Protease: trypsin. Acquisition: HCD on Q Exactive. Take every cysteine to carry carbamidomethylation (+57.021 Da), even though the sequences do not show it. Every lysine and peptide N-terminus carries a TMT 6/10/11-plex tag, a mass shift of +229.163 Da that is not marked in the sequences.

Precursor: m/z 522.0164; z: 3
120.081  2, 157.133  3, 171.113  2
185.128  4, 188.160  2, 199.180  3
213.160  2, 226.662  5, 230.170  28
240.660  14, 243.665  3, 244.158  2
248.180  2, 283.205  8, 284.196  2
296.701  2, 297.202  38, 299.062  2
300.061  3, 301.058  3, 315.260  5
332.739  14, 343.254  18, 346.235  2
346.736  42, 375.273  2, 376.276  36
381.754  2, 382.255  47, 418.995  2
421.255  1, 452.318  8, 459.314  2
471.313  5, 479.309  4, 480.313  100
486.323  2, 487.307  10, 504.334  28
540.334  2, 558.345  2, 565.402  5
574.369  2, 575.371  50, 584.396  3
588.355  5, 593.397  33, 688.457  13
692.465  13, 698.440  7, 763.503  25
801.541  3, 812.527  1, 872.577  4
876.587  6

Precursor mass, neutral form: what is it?
1563.027 Da, from (m/z − 1.00728) × 3.

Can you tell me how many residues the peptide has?
10 residues long.

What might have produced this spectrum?
* LHIVALIAQK (very strong, 99%)

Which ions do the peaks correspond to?
157.133 AL-CO internal
171.113 VA internal
185.128 AL internal
213.160 IV internal
230.170 tag ion
240.660 b2^2
244.158 y2-NH3^2
284.196 IVA internal
297.202 b3^2
315.260 a1
343.254 b1
346.736 b4^2
376.276 y1
382.255 b5^2
421.255 HIVA internal
452.318 a2
480.313 b2
486.323 y7^2
487.307 y2-NH3
504.334 y2
558.345 y3-NH3
565.402 a3
575.371 y3
593.397 b3
688.457 y4
692.465 b4
763.503 b5
801.541 y5
872.577 y6
876.587 b6

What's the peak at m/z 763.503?
The peak at m/z 763.503 is assigned to b5, which represents the first 5 residues (LHIVA), charge 1+.